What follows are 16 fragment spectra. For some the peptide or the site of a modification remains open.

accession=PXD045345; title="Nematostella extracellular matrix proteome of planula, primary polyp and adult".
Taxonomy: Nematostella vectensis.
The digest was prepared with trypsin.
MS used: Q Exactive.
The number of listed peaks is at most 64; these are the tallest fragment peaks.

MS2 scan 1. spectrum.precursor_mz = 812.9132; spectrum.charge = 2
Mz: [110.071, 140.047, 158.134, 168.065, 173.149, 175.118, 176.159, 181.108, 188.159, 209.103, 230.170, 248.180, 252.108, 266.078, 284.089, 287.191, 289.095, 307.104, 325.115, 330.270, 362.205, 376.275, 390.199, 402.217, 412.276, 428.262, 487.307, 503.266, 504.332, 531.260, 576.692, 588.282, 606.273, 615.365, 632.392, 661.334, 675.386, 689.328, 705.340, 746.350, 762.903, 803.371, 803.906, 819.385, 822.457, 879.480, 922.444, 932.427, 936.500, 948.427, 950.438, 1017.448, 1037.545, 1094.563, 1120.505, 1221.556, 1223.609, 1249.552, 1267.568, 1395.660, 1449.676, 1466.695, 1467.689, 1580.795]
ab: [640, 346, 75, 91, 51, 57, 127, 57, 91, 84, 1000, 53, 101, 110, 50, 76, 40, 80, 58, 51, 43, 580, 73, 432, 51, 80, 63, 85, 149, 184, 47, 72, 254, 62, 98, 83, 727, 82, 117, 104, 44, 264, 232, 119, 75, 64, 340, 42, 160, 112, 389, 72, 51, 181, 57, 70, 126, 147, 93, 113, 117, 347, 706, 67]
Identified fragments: 376.275 (y(1) +K(tmt)); 675.386 (y(4) +P(ox)GE); 822.457 (y(5) +F); 879.480 (y(6) +G); 936.500 (y(7) +G); 1037.545 (y(8) +T); 1094.563 (y(9) +G); 1223.609 (y(10) +E); 287.191 (b(1) +(tmt)-G); 402.217 (b(2) +D); 531.260 (b(3) +E); 588.282 (b(4) +G); 689.328 (b(5) +T); 746.350 (b(6) +G); 803.371 (b(7) +G); 950.438 (b(8) +F); 1120.505 (b(10) +P(ox)G); 1249.552 (b(11) +E); 487.307 (y(2)-H2O); 932.427 (b(8)-H2O); 503.266 (a(3)); 661.334 (a(5)); 922.444 (a(8)); 1221.556 (a(11)); 803.906 (precursor-H2O++); 230.170 (cleaved tag)
Putative peptide: (tmt)-GDEGTGGFP(ox)GEK(tmt)
Probability correct: 0.75

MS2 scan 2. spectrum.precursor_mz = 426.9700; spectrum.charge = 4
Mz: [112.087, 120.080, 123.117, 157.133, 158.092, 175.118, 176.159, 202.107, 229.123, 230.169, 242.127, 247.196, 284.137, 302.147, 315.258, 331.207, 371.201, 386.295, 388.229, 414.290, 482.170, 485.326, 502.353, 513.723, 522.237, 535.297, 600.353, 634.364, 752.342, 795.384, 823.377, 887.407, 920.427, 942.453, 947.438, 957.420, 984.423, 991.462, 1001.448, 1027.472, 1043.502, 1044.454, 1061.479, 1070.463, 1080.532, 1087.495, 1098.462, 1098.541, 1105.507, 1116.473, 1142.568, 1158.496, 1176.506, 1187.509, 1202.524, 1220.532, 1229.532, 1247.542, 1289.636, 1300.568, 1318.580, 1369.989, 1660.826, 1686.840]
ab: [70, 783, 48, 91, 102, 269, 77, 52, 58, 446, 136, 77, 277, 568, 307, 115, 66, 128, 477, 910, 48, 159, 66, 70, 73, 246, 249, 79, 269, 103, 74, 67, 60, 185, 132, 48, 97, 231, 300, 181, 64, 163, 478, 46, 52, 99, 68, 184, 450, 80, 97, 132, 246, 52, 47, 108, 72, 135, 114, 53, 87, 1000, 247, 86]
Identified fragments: no assignments
Putative peptide: none found

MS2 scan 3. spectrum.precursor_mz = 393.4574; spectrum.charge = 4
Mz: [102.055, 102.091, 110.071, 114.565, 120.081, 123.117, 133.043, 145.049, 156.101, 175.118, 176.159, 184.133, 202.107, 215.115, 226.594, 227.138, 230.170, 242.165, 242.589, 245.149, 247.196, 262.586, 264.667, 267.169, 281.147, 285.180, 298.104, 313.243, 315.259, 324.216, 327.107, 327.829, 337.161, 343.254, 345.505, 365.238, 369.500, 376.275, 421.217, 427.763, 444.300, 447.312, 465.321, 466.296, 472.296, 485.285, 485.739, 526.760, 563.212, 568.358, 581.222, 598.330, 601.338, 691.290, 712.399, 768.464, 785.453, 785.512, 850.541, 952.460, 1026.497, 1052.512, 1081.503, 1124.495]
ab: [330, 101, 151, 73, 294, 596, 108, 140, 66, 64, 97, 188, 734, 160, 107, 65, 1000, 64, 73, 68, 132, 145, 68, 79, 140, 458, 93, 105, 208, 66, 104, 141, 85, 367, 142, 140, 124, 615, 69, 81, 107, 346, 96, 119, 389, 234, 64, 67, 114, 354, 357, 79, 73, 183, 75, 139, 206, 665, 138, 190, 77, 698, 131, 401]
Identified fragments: 376.275 (y(1) +K(tmt)); 447.312 (y(2) +A); 421.217 (y(6)++); 485.739 (y(7)++ +E); 343.254 (b(1) +(tmt)-I); 472.296 (b(2) +E); 601.338 (b(3) +E); 1124.495 (b(8)); 952.460 (y(7)-H2O); 1081.503 (y(8)-H2O); 315.259 (a(1)); 444.300 (a(2)); 102.055 (imm. E); 230.170 (cleaved tag)
Putative peptide: (tmt)-IEEELGADAK(tmt) with a calcium ion in place of two protons (+37.947 Da) (unlocalised)
Probability correct: 0.90

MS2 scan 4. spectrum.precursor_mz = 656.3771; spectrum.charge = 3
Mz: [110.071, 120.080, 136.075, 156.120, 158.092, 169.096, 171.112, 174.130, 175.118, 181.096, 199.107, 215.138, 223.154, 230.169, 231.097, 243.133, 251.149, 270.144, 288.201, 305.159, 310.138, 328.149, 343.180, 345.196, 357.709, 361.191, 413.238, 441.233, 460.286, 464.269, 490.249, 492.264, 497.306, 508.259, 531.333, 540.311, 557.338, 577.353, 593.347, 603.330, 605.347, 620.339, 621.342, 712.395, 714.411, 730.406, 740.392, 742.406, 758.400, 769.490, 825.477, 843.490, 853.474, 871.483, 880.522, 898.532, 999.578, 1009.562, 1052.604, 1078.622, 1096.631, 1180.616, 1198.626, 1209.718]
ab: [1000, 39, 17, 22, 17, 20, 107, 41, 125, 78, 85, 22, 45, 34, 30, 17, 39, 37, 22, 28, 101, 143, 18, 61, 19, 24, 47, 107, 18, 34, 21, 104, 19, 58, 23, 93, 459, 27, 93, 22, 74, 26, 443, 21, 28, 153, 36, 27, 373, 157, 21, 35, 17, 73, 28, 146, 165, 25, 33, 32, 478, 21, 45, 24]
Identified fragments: no assignments
Putative peptide: unassigned

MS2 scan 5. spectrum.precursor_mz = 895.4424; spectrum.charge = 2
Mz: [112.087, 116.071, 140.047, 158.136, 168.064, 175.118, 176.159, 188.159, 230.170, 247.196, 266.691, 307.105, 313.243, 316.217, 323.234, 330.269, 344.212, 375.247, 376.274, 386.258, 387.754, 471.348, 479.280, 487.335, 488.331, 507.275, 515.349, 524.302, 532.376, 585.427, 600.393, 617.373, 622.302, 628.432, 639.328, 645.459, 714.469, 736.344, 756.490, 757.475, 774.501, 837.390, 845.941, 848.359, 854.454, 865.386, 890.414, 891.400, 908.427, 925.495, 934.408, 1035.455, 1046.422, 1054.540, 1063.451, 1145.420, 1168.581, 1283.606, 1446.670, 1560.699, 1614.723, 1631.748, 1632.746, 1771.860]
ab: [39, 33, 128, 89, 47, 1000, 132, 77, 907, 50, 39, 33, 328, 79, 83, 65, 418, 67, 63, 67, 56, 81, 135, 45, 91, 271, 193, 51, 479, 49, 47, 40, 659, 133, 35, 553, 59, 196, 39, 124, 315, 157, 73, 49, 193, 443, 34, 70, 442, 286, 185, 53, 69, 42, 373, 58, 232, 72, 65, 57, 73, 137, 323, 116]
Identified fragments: 175.118 (y(1) +R); 532.376 (y(2) +K(tmt)); 645.459 (y(3) +L); 774.501 (y(4) +E); 925.495 (y(5) +C(triox)); 1054.540 (y(6) +E); 1168.581 (y(7) +N); 1283.606 (y(8) +D); 1446.670 (y(9) +Y); 344.212 (b(1) +(tmt)-N); 507.275 (b(2) +Y); 622.302 (b(3) +D); 736.344 (b(4) +N); 865.386 (b(5) +E); 1145.420 (b(7) +C(triox)E); 515.349 (y(2)-NH3); 628.432 (y(3)-NH3); 756.490 (y(4)-H2O); 757.475 (y(4)-NH3); 848.359 (b(5)-NH3); 316.217 (a(1)); 479.280 (a(2)); 837.390 (a(5)); 471.348 (int. LK(tmt)); 600.393 (int. ELK(tmt)); 112.087 (imm. R-NH3); 230.170 (cleaved tag)
Putative peptide: (tmt)-NYDNEC(triox)ELK(tmt)R
Probability correct: 0.90
Modified residues: a TMT 6/10/11-plex tag on the N-terminus, trioxidation on C6 and a TMT 6/10/11-plex tag on K9
Precursor mass error: -0.9 ppm

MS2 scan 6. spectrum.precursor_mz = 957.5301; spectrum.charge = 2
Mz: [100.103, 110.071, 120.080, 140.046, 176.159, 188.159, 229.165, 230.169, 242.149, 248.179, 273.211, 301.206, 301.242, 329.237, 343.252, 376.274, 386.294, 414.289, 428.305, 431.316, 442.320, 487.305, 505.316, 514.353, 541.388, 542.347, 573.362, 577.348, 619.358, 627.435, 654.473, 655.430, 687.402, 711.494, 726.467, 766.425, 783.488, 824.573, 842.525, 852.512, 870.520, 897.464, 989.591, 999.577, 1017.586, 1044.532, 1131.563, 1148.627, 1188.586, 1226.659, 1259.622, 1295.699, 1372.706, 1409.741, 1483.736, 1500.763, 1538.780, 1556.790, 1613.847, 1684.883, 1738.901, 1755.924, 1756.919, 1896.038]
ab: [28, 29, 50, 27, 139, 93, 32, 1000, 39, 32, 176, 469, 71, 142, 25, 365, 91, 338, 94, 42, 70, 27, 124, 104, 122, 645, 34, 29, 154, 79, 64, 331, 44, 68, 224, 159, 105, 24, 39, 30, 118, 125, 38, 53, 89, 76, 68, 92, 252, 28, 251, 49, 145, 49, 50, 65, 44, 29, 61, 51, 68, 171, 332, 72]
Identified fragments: 376.274 (y(1) +K(tmt)); 577.348 (y(3) +NS); 1226.659 (y(8)); 329.237 (b(1) +(tmt)-V); 442.320 (b(2) +L); 573.362 (b(3) +M); 687.402 (b(4) +N); 301.242 (a(1)); 120.080 (imm. F); 230.169 (cleaved tag)
Putative peptide: (tmt)-VLMNPFYEINSK(tmt) isolated at M+1
Probability correct: 0.20
Alternative assignments: (tmt)-PNGTGMSGISGPRPK(tmt) (0.05)

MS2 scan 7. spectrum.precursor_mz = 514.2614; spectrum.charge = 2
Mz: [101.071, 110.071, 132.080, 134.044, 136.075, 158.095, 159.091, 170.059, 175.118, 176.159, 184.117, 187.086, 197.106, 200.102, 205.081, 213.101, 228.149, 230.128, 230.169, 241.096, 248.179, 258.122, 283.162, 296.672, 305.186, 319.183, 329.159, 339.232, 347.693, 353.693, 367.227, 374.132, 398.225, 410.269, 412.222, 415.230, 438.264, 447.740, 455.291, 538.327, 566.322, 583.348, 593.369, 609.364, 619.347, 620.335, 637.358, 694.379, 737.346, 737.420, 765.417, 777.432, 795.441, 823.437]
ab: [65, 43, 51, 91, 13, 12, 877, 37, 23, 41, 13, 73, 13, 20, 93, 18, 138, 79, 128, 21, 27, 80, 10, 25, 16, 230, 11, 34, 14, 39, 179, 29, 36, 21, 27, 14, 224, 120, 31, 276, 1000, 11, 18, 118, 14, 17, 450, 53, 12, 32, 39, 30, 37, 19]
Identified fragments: 134.044 (y(1) +D); 205.081 (y(2) +A); 367.227 (b(1) +(tmt)-H); 438.264 (b(2) +A); 566.322 (b(3) +Q); 637.358 (b(4) +A); 319.183 (b(4)++); 823.437 (b(5) +W); 412.222 (b(5)++); 447.740 (b(6)++ +A); 619.347 (b(4)-H2O); 620.335 (b(4)-NH3); 339.232 (a(1)); 410.269 (a(2)); 538.327 (a(3)); 609.364 (a(4)); 795.441 (a(5)); 200.102 (int. AQ); 230.128 (int. AW-CO); 258.122 (int. AW); 329.159 (int. AWA); 101.071 (imm. Q); 110.071 (imm. H); 159.091 (imm. W); 230.169 (cleaved tag)
Putative peptide: (tmt)-HAQAWAD
Probability correct: 0.98
Modified residues: a TMT 6/10/11-plex tag on the N-terminus
Precursor mass error: -0.3 ppm
Termini: one end was not made by the enzyme

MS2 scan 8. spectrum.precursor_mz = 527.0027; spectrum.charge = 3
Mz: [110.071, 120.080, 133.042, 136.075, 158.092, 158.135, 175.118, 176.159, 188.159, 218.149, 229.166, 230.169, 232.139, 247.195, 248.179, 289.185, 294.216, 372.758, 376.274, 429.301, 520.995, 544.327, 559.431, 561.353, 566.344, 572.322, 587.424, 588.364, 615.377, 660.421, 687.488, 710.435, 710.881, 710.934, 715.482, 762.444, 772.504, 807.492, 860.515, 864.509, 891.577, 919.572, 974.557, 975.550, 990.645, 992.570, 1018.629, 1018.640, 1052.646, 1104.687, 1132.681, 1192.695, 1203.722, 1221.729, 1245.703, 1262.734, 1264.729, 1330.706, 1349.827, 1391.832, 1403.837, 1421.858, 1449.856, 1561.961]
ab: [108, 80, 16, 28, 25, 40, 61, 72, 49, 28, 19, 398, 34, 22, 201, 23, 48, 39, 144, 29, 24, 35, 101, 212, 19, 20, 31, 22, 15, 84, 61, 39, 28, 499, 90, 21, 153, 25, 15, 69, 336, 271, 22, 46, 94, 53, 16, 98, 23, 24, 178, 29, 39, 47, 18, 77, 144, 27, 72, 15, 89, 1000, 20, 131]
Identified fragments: 376.274 (y(1) +K(tmt)); 561.353 (y(3) +NA); 992.570 (y(6) +W(kyn)QL); 587.424 (b(1) +(tmt)-K(tmt)); 294.216 (b(1)++); 1018.640 (b(4) +W(kyn)QL); 1132.681 (b(5) +N); 1203.722 (b(6) +A); 429.301 (y(2)-H2O); 544.327 (y(3)-NH3); 975.550 (y(6)-NH3); 559.431 (a(1)); 990.645 (a(4)); 1104.687 (a(5)); 520.995 (precursor-H2O+++); 230.169 (cleaved tag)
Putative peptide: (tmt)-K(tmt)W(kyn)QLNAK(tmt)
Probability correct: 0.60
Alternative assignments: (tmt)-K(tmt)QW(kyn)LNAK(tmt) (0.25)
These differ by one swap of neighbours.

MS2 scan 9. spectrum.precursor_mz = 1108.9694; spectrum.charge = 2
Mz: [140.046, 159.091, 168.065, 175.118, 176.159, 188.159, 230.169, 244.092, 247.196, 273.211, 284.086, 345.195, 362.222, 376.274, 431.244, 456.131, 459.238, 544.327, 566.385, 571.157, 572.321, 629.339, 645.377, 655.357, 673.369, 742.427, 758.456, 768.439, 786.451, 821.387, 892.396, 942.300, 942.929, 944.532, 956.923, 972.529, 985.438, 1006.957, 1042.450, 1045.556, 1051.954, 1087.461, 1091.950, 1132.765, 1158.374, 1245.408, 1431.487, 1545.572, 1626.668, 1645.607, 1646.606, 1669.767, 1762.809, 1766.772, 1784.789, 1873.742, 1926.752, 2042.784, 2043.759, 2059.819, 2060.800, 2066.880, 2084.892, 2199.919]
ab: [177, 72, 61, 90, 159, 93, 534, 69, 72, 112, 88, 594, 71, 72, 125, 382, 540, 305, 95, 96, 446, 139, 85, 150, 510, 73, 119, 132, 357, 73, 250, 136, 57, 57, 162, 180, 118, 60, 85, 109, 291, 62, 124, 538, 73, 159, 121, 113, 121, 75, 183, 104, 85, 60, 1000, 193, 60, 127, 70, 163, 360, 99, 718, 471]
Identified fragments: 456.131 (y(4)); 571.157 (y(5) +D); 942.300 (y(8) +NQE); 1158.374 (y(10) +SE); 1245.408 (y(11) +S); 1431.487 (y(12) +W); 1645.607 (y(14) +TL); 345.195 (b(1) +(tmt)-D); 459.238 (b(2) +N); 572.321 (b(3) +L); 673.369 (b(4) +T); 786.451 (b(5) +L); 972.529 (b(6) +W); 655.357 (b(4)-H2O); 768.439 (b(5)-H2O); 2066.880 (b(16)-NH3); 431.244 (a(2)); 544.327 (a(3)); 645.377 (a(4)); 758.456 (a(5)); 944.532 (a(6)); 159.091 (imm. W); 230.169 (cleaved tag)
Putative peptide: (tmt)-DNLTLWSSENQEDQGDD with a sodium ion in place of a proton (+21.982 Da); the site is not settled
Probability correct: 0.90

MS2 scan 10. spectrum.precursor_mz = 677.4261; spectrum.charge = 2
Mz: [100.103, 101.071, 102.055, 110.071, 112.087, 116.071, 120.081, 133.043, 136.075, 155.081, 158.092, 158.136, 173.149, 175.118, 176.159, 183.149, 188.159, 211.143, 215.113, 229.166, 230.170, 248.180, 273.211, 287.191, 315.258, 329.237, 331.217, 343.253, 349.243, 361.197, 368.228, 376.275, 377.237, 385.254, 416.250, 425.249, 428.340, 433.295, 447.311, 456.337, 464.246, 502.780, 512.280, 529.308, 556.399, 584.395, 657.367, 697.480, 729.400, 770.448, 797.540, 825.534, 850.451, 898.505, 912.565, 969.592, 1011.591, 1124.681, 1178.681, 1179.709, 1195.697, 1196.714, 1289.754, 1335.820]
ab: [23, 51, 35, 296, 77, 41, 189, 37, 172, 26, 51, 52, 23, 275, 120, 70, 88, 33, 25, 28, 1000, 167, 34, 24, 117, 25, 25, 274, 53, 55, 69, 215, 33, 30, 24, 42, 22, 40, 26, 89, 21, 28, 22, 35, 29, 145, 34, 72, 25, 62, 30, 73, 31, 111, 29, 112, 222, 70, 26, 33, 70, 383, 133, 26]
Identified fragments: 175.118 (y(1) +R); 385.254 (y(3) +PI); 529.308 (y(5) +SG); 657.367 (y(6) +Q); 770.448 (y(7) +L); 898.505 (y(8) +Q); 1011.591 (y(9) +L); 343.253 (b(1) +(tmt)-L); 456.337 (b(2) +L); 584.395 (b(3) +Q); 697.480 (b(4) +L); 825.534 (b(5) +Q); 912.565 (b(6) +S); 969.592 (b(7) +G); 158.092 (y(1)-NH3); 368.228 (y(3)-NH3); 425.249 (y(4)-NH3); 512.280 (y(5)-NH3); 315.258 (a(1)); 428.340 (a(2)); 556.399 (a(3)); 797.540 (a(5)); 101.071 (imm. Q); 112.087 (imm. R-NH3); 230.170 (cleaved tag)
Putative peptide: (tmt)-LLQLQSGPIR
Probability correct: 0.99
Modified residues: a TMT 6/10/11-plex tag on the N-terminus
Precursor mass error: +2.5 ppm
Termini: one end was not made by the enzyme

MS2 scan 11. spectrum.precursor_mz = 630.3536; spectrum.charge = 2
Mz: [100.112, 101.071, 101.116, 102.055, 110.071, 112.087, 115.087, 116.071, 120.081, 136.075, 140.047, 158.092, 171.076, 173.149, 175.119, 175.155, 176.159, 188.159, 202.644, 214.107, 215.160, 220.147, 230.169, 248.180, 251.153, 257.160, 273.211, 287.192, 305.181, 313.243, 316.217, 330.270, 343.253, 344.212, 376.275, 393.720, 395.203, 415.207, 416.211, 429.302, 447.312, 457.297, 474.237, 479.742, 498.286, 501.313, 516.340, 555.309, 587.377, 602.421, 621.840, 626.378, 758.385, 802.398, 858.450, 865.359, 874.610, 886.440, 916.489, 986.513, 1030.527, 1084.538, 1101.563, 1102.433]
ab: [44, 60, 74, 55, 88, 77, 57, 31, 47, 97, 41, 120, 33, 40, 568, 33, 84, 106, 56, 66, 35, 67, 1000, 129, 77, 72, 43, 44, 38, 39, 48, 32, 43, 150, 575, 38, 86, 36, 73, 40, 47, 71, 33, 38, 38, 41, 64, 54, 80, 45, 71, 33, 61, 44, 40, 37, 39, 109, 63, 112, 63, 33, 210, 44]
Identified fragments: 175.119 (y(1) +R); 501.313 (y(4) +QVV); 802.398 (y(7) +GDE); 344.212 (b(1) +(tmt)-N); 457.297 (b(2) +I); 758.385 (b(5) +GDE); 886.440 (b(6) +Q); 158.092 (y(1)-NH3); 257.160 (y(2)-NH3); 316.217 (a(1)); 429.302 (a(2)); 858.450 (a(6)); 101.071 (imm. Q); 102.055 (imm. E); 112.087 (imm. R-NH3); 230.169 (cleaved tag)
Putative peptide: (tmt)-NIGDEQVVR isolated at M+1
Probability correct: 0.98
Modified residues: a TMT 6/10/11-plex tag on the N-terminus

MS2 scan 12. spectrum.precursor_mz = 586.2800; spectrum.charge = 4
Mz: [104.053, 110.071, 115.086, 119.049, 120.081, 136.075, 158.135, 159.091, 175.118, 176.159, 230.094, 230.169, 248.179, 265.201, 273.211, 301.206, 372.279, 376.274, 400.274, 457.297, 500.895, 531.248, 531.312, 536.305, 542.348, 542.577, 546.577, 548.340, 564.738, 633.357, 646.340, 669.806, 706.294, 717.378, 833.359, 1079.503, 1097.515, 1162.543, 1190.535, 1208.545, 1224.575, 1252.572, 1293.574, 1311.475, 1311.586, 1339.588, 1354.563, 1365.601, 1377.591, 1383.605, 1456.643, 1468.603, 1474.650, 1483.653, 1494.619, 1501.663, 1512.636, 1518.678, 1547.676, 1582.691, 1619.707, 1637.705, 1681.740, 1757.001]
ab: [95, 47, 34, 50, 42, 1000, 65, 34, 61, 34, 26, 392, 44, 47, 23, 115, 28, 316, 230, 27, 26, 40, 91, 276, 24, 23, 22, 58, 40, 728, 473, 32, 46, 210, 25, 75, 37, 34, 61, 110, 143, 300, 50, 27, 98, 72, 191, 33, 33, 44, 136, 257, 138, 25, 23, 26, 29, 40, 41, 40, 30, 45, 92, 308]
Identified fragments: 376.274 (y(1) +K(tmt)); 536.305 (y(2) +C(cam)); 633.357 (y(3) +P); 1354.563 (y(8)); 1512.636 (y(10) +GT); 301.206 (b(1) +(tmt)-A); 400.274 (b(2) +V); 531.312 (b(3) +M); 646.340 (b(4) +D); 717.378 (b(5) +A); 1252.572 (b(10)); 1383.605 (b(11) +M); 1494.619 (y(10)-H2O); 1365.601 (b(11)-H2O); 273.211 (a(1)); 372.279 (a(2)); 1224.575 (a(10)); 104.053 (imm. M); 136.075 (imm. Y); 230.169 (cleaved tag)
Putative peptide: (tmt)-AVMDALGTPEMYYPC(cam)K(tmt) with a calcium ion in place of two protons (+37.947 Da) (unlocalised)
Probability correct: 0.90

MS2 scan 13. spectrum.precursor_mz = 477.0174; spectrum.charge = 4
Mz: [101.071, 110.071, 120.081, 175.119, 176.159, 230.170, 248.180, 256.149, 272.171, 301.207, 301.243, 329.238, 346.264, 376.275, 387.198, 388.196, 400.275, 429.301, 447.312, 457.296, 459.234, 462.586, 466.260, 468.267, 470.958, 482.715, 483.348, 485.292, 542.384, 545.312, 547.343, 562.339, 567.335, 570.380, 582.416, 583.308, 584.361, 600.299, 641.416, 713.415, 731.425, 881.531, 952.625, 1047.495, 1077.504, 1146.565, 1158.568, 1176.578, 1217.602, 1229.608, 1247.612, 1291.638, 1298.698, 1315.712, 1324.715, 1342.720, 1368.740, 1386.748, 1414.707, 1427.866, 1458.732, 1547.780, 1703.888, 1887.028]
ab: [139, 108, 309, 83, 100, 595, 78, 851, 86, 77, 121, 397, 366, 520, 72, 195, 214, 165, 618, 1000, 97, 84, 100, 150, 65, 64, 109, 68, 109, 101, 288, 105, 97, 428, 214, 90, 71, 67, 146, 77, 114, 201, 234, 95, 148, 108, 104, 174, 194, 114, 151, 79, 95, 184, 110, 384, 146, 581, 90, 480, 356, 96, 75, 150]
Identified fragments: 376.275 (y(1) +K(tmt)); 447.312 (y(2) +A); 600.299 (y(3) +D(k)); 329.238 (b(1) +(tmt)-V); 457.296 (b(2) +Q); 570.380 (b(3) +L); 641.416 (b(4) +A); 1458.732 (b(11)); 1247.612 (y(9)-NH3); 301.243 (a(1)); 429.301 (a(2)); 542.384 (a(3)); 101.071 (imm. Q); 230.170 (cleaved tag)
Putative peptide: (tmt)-VQLAVITYSTDAK(tmt), carrying a potassium ion in place of a proton (+37.956 Da) at an undetermined site
Probability correct: 0.90

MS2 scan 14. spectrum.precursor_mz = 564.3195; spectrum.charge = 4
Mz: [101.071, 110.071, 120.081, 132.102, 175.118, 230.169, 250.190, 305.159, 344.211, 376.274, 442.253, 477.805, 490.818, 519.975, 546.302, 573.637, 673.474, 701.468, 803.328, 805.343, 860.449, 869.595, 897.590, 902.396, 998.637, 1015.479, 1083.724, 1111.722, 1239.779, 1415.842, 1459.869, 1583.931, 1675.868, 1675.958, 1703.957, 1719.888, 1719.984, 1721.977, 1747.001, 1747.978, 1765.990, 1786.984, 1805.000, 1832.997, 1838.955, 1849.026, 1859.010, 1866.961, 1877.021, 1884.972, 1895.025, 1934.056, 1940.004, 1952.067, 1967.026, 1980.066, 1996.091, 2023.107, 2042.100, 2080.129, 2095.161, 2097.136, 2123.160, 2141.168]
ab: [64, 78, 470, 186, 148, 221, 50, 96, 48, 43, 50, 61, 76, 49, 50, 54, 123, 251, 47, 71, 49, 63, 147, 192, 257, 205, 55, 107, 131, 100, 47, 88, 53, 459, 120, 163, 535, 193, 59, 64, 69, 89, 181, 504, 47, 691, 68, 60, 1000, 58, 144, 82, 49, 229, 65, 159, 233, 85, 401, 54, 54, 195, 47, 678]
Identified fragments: 132.102 (y(1) +I); 805.343 (y(6)); 1015.479 (y(8) +PI); 344.211 (b(1) +(tmt)-N); 701.468 (b(2) +K(tmt)); 897.590 (b(4) +PV); 998.637 (b(5) +T); 1111.722 (b(6) +L); 1239.779 (b(7) +Q); 1877.021 (b(12)); 2123.160 (b(14) +FV); 490.818 (b(5)-H2O++); 1859.010 (b(12)-H2O); 673.474 (a(2)); 869.595 (a(4)); 1083.724 (a(6)); 1849.026 (a(12)); 2095.161 (a(14)); 101.071 (imm. Q); 120.081 (imm. F); 230.169 (cleaved tag)
Putative peptide: (tmt)-NK(tmt)PVTLQPIPYEFVI and a calcium ion in place of two protons (+37.947 Da), position not fixed by the fragments
Probability correct: 0.90

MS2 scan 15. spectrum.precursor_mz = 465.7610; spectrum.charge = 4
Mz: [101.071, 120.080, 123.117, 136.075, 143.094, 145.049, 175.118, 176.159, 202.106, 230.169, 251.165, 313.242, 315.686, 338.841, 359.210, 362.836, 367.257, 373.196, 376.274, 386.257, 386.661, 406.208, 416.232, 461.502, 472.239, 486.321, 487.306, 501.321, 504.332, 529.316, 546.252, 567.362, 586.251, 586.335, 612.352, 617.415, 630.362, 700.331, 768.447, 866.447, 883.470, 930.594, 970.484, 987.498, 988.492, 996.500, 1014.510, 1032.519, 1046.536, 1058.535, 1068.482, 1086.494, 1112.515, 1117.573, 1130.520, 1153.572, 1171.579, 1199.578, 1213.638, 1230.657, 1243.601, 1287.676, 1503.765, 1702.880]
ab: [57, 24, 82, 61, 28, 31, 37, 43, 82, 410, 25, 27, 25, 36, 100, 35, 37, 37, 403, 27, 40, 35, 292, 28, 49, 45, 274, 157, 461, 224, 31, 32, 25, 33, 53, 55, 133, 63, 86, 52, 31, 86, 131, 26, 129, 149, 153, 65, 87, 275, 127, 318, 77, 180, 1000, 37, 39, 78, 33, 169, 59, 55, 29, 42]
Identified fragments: 376.274 (y(1) +K(tmt)); 504.332 (y(2) +Q); 617.415 (y(3) +I); 883.470 (y(5) +D(ca)L); 1046.536 (y(6) +Y); 1117.573 (y(7) +A); 1230.657 (y(8) +L); 359.210 (b(1) +(tmt)-E); 416.232 (b(2) +G); 529.316 (b(3) +I); 630.362 (b(4) +T); 1130.520 (b(8)); 1243.601 (b(9) +L); 486.321 (y(2)-H2O); 487.306 (y(2)-NH3); 866.447 (y(5)-NH3); 1213.638 (y(8)-NH3); 612.352 (b(4)-H2O); 1112.515 (b(8)-H2O); 501.321 (a(3)); 461.502 (precursor-NH3++++); 101.071 (imm. Q); 136.075 (imm. Y); 230.169 (cleaved tag)
Putative peptide: (tmt)-EGITLAYDLIQK(tmt) plus a calcium ion in place of two protons (+37.947 Da), site not determined
Probability correct: 0.90

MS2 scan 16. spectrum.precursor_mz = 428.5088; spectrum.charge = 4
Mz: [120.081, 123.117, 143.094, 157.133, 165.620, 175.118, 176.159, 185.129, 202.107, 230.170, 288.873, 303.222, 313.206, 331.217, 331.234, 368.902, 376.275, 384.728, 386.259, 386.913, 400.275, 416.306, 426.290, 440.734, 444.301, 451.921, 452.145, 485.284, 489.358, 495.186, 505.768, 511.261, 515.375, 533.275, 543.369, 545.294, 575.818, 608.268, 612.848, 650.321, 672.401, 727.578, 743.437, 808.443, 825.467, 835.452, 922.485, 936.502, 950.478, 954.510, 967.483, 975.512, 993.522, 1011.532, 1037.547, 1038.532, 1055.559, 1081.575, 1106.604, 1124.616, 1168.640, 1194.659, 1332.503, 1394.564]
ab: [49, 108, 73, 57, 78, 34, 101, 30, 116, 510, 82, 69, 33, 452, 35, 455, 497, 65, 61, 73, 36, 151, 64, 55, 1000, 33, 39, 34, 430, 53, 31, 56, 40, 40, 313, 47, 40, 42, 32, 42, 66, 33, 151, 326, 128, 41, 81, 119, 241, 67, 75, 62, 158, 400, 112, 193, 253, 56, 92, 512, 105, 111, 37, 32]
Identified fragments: 376.275 (y(1) +K(tmt)); 489.358 (y(2) +L); 954.510 (y(6)); 1055.559 (y(7) +T); 1168.640 (y(8) +L); 331.217 (b(1) +(tmt)-T); 444.301 (b(2) +L); 543.369 (b(3) +V); 1038.532 (b(7)); 936.502 (y(6)-H2O); 1037.547 (y(7)-H2O); 575.818 (y(8)-H2O++); 426.290 (b(2)-H2O); 303.222 (a(1)); 416.306 (a(2)); 515.375 (a(3)); 157.133 (int. AI-CO); 185.129 (int. AI); 230.170 (cleaved tag)
Putative peptide: (tmt)-TLVLTENAILK(tmt) with a calcium ion in place of two protons (+37.947 Da) (unlocalised)
Probability correct: 0.90